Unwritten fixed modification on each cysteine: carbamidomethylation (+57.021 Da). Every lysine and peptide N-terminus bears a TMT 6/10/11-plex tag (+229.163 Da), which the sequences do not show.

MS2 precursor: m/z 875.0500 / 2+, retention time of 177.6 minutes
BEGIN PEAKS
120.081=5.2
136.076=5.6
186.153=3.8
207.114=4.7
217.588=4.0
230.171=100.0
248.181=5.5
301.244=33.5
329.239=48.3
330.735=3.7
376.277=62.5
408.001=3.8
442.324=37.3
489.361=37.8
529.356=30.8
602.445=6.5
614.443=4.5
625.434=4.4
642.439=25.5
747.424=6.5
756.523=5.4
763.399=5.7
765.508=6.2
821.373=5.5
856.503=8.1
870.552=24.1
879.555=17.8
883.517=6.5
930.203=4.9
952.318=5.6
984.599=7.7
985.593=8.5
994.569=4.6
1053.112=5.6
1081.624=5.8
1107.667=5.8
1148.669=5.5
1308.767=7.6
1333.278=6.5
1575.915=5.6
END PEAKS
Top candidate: VLSLLDNYLIK
Estimated confidence: firm
Competing matches: n/a
Theoretical neutral mass: 1748.0854 Da; Explained intensity: 78%; Bond coverage: 10 of 10; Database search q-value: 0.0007; Organism: Homo sapiens; Specificity: one end was not made by the enzyme; Order taken from the database: none
Annotation: 230.171 [intact tag]; 376.277 [y1]; 329.239 [b1]; 489.361 [y2]; 442.324 [b2]; 301.244 [a1]; 529.356 [b3]; 642.439 [b4]; 870.552 [b6]; 879.555 [y5]; 984.599 [b7]; 602.445 [y3]; 765.508 [y4]; 1107.667 [y7]; 136.076 [imm(Y)]; 994.569 [y6]; 614.443 [a4]

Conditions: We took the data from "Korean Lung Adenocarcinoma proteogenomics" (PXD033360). Material from Homo sapiens was analysed. The sample: material: lung tissue; clinical group: never-smoker lung adenocarcinoma without EGFR or ALK alteration; extract: tryptic peptides, high-pH reversed-phase fraction, global proteome; fraction: 5. Digestion was done with trypsin. Spectra were acquired by HCD fragmentation; the instrument was Q Exactive.